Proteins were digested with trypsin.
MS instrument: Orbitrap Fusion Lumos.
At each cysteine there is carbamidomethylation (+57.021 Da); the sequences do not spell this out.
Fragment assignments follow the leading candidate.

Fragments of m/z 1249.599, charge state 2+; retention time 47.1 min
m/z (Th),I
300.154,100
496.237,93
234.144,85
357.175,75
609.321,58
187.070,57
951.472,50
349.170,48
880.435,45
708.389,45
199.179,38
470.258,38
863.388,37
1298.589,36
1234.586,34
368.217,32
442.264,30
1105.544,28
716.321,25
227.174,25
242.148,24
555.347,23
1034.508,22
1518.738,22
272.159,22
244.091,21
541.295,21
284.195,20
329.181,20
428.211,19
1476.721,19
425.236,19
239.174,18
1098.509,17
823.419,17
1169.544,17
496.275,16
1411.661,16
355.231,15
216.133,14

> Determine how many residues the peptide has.
Residue count: 24.

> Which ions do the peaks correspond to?
y2 +SK = 234.144; y3 +D = 349.170; y4 +F = 496.237; y5 +I = 609.321; y6 +V = 708.389; y7 +D = 823.419; y8 +G = 880.435; y9 +A = 951.472; y10 +M(ox) = 1098.509; y11 +A = 1169.544; y12 +E = 1298.589; y13 +I = 1411.661; b2 +GE = 187.070; b3 +L = 300.154; b5 +IG = 470.258; y2-H2O = 216.133; y10-CH4SO = 1034.508; y11-CH4SO = 1105.544; y12-CH4SO = 1234.586; y15-CH4SO = 1518.738; a3 = 272.159; a5 = 442.264; int(LI-CO) = 199.179; int(LI) = 227.174; int(GIA) = 242.148; int(AGD) = 244.091; int(LIG) = 284.195; int(IGIA) = 355.231; int(NIE) = 357.175; int(NIEA) = 428.211

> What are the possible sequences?
GELIGIAFDGNIEAM(ox)AGDVIFDSK (98%)

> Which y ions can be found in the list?
y2, y3, y4, y5, y6, y7, y8, y9, y10, y11, y12 and y13.

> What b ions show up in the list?
b2, b3 and b5.